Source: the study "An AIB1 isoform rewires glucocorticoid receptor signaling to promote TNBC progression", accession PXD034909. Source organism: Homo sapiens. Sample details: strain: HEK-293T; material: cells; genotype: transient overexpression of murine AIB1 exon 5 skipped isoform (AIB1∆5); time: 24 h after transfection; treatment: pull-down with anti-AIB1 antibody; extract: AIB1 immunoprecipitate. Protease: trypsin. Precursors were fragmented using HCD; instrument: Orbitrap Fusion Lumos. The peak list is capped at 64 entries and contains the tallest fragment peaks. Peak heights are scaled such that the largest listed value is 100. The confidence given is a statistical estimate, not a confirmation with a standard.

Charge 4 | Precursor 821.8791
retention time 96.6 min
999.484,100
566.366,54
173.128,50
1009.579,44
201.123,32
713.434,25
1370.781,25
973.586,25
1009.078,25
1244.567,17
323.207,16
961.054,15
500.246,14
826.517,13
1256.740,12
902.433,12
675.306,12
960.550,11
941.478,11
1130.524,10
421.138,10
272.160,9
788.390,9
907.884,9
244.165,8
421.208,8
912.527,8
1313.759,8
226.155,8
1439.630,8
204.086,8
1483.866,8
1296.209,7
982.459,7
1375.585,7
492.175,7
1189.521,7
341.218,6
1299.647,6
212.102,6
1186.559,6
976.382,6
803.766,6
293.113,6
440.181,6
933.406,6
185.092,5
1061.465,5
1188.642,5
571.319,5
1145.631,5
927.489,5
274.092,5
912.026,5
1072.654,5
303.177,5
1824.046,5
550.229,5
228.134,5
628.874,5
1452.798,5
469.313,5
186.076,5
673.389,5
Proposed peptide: ADNNFNKEQQN[Deamidated]AFYEILNMPNLNEEQR
Match probability: 0.85
PTMs: deamidation on N11
Molecular formula: C140H210N40O50S
Calculated mass: 3283.4840 Da
Error: +1.0 ppm
Share of listed intensity explained: 29%
Backbone bonds with an ion: 12 of 26
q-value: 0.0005
Protein's organism: Staphylococcus aureus
Measured neutral mass: 3283.487 Da
Assigned peaks:
- 303.177: y2
- 675.306: y5
- 788.390: y6
- 902.433: y7
- 999.484: y8
- 500.246: y8^2
- 1130.524: y9
- 1244.567: y10
- 933.406: b8
- 1061.465: b9
- 1189.521: b10
- 1375.585: b12
- 907.884: b15^2
- 982.459: y8-NH3
- 341.218: int ILN
- 440.181: int FYE